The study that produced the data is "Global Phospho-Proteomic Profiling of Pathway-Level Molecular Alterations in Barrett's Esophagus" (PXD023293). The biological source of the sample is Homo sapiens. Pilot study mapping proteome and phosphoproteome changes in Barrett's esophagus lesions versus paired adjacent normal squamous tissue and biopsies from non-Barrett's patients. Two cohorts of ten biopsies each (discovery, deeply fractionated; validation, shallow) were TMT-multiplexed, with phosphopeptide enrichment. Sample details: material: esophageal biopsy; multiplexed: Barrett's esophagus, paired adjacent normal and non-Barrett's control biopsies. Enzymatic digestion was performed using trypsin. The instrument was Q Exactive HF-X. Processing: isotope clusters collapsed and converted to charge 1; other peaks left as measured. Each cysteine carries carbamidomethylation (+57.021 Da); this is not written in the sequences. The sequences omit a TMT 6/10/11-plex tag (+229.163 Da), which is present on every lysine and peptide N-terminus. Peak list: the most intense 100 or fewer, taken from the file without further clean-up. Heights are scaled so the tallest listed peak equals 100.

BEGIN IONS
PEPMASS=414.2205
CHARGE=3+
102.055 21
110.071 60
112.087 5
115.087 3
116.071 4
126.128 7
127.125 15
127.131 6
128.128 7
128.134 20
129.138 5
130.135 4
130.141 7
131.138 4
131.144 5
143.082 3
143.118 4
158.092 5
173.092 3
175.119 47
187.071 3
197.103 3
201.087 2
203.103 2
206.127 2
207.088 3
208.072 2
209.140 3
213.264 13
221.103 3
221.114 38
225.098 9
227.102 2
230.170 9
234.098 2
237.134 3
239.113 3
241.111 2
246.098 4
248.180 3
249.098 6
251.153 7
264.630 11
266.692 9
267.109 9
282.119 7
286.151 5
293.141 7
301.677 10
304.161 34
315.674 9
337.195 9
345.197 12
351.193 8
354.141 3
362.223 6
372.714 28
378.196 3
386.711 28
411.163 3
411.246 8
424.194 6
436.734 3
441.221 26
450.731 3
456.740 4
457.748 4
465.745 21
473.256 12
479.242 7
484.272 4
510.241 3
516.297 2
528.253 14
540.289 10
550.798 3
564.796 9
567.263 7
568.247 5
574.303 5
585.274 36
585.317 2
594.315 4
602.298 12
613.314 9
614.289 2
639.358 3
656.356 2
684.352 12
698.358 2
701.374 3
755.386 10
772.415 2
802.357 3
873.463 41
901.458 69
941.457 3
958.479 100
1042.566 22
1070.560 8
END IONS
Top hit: DQEVEHVR
Match confidence: 95%
Could also be: n/a
Precursor error: -1.1 ppm | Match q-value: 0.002 | Species: Homo sapiens | Precursor neutral mass: 1239.640 Da | Residues whose order the peaks leave open: H6-V7
Peak labels:
immonium E 102.06
immonium H 110.07
immonium R-NH3 112.09
reporter ion 126.13
reporter ion 127.13
reporter ion 127.13
reporter ion 128.13
reporter ion 128.13
reporter ion 129.14
reporter ion 130.14
reporter ion 130.14
reporter ion 131.14
reporter ion 131.14
y1-NH3 158.09
y1 175.12
y3(2+) 206.13
tag ion 230.17
b1 345.20
y3 411.25
b2 473.26
y4 540.29
a3 574.30
b3-NH3 585.27
b3 602.30
y5 639.36